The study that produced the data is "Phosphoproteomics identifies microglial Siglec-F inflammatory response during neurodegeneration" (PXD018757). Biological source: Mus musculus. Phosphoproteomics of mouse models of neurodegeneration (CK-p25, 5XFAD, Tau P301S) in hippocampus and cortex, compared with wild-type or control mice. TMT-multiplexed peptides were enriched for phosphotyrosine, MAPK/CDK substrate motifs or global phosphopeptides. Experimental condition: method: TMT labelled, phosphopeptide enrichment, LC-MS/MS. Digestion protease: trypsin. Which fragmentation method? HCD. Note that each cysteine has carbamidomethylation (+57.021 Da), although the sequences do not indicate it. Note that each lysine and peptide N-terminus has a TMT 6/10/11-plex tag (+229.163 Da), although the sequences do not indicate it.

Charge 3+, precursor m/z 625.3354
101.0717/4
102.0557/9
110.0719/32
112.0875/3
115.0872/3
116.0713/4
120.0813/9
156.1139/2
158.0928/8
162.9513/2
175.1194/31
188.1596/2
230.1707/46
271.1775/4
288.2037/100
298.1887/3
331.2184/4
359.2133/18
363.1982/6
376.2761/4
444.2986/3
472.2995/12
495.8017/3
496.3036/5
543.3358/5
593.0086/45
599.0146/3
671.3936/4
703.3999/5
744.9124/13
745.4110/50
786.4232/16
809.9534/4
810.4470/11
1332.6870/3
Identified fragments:
- 175.1194: y1 +R
- 288.2037: y2 +L
- 359.2133: b1 +E
- 472.2995: b2 +I
- 543.3358: b3 +A
- 671.3936: b4 +Q
- 786.4232: b5 +D
- 158.0928: y1-NH3
- 271.1775: y2-NH3
- 495.8017: y6-H3PO4 2+
- 744.9124: b9-H3PO4 2+
- 331.2184: a1
- 444.2986: a2
- 101.0717: imm. Q
- 102.0557: imm. E
- 112.0875: imm. R-NH3
- 120.0813: imm. F
- 230.1707: whole tag
Match: EIAQDFKT[+79.9663]DLR 99%
Chemical formula: C74[13C]8H135N18[15N]2O27P
Calculated monoisotopic mass: 1872.9752 Da
Precursor error: +4.9 ppm
Matched intensity: 61%
Bonds covered: 7 of 10
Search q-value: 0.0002
Neutral mass: 1872.984 Da
Order not shown by the fragments: F6-D9